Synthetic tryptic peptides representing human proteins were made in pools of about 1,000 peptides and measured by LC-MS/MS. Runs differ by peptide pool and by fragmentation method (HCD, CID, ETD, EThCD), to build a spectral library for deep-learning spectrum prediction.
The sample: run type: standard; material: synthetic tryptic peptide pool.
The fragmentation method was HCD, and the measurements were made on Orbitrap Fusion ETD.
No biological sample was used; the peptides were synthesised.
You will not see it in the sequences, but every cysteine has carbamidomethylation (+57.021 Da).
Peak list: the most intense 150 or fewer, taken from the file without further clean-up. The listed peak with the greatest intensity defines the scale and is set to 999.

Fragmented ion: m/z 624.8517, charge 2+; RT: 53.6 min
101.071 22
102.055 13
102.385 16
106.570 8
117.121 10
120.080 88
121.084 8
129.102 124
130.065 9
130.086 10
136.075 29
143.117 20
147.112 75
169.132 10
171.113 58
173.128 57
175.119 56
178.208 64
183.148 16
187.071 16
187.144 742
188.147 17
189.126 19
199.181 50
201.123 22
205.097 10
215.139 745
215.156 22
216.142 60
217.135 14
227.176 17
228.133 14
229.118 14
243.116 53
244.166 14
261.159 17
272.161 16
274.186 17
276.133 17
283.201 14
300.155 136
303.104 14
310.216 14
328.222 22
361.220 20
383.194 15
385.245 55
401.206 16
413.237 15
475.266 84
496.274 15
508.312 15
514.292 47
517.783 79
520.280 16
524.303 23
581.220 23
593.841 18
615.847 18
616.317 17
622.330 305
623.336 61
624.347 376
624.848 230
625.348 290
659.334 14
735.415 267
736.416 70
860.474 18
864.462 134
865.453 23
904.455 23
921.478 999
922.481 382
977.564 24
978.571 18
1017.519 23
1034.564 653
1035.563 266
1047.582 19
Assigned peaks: Imm-E (102.055), Imm-F (120.080), Imm-F iso1 (121.084), internal IG-CO (143.117), internal IG (171.113), y1 (175.119), internal GE (187.071), a2 (187.144), a2 iso1 (188.147), internal LI-CO (199.181), b2 (215.139), b2 iso1 (216.142), internal LI (227.176), internal IF (261.159), y2 (274.186), internal IGE (300.155), b3-H2O (310.216), b3 (328.222), y3 (361.220), b4 (385.245), internal LIGE (413.237), y4 (475.266), b5-H2O (496.274), b5 (514.292), y9++ (517.783), p-H2O++ (615.847), y5 (622.330), y5 iso1 (623.336), p++ (624.848), p++ iso1 (625.348), y6 (735.415), y6 iso1 (736.416), y7 (864.462), y7 iso1 (865.453), y8-NH3 (904.455), y8 (921.478), y8 iso1 (922.481), y9 (1034.564), y9 iso1 (1035.563)
Putative peptide: TLIGEIFNSVR
Conf.: 99%
PTMs: none
Elemental formula: C56H93N15O17
Monoisotopic mass: 1247.6874 Da
Mass error: +1.2 ppm
Intensity explained: 82%
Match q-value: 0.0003
Order not shown by the fragments: T1-L2